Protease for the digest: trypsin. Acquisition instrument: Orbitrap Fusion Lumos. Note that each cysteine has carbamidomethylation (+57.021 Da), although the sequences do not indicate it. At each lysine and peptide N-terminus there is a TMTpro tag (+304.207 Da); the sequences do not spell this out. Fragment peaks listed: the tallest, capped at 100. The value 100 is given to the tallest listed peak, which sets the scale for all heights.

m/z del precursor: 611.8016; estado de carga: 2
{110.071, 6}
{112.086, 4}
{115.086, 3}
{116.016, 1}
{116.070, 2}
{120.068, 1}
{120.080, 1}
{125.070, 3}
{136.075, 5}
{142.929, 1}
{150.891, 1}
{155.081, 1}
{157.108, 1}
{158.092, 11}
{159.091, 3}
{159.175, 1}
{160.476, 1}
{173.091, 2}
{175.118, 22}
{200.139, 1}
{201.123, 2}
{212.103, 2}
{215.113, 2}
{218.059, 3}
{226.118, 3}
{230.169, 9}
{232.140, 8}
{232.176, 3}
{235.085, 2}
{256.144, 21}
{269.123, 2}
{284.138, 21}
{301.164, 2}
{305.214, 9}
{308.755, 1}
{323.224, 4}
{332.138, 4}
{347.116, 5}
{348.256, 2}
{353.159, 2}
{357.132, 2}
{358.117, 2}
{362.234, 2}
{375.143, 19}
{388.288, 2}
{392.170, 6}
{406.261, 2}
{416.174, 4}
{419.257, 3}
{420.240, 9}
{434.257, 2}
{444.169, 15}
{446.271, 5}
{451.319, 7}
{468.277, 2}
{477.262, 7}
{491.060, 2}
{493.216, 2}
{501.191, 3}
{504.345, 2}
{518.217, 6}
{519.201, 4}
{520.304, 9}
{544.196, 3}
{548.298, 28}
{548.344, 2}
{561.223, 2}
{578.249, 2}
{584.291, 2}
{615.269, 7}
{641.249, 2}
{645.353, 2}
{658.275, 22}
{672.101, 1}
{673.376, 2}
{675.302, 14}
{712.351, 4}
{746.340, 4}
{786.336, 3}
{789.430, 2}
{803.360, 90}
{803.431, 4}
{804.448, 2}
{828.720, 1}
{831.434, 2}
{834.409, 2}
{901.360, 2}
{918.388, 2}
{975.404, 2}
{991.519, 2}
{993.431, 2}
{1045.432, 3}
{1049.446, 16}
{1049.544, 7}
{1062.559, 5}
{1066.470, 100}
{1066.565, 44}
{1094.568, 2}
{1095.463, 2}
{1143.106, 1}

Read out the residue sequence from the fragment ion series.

The precursor m/z of 611.8016 at charge 2+ translates to a neutral mass of 1221.589 Da.

y ions, from the C-terminus, starting at water plus a proton (19.018):
y1 175.118: +156.100 = R
y2 232.140: +57.022 = G
y3 392.170: +160.030 = C(+57.02)
y4 578.249: +186.079 = W
y5 675.302: +97.053 = P
y6 746.340: +71.038 = A
y7 803.360: +57.020 = G
Last y ion to whole peptide (MH+): 419.24 = D with the terminal +304.21

b-ion ladder, read starting at the N-terminus, from a single proton (1.007):
b1 420.240: +419.233 = D with the terminal +304.21
b2 477.262: +57.022 = G
b3 548.298: +71.036 = A
b4 645.353: +97.055 = P
b5 831.434: +186.081 = W
Gap from the last b ion to MH+ - H2O: 373.15 = residues not identified by this step

The peptide assignment is DGAPWCGR, for which the calculated mass is 1221.589 Da.

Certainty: confident
Explained peaks:
immonium R-NH3: 112.086
y1-H2O: 157.108
y1-NH3: 158.092
immonium W: 159.091
y1: 175.118
y2-NH3: 215.113
internal-GAP: 226.118
y2: 232.140
whole tag: 305.214
y3-NH3: 375.143
y3: 392.170
b1: 420.240
internal-PWC: 444.169
b2: 477.262
internal-PWCG: 501.191
a3: 520.304
b3: 548.298
y4-NH3: 561.223
y4: 578.249
b4: 645.353
y5-NH3: 658.275
y5: 675.302
y6: 746.340
y7-NH3: 786.336
y7: 803.360
a5: 803.431
b5: 831.434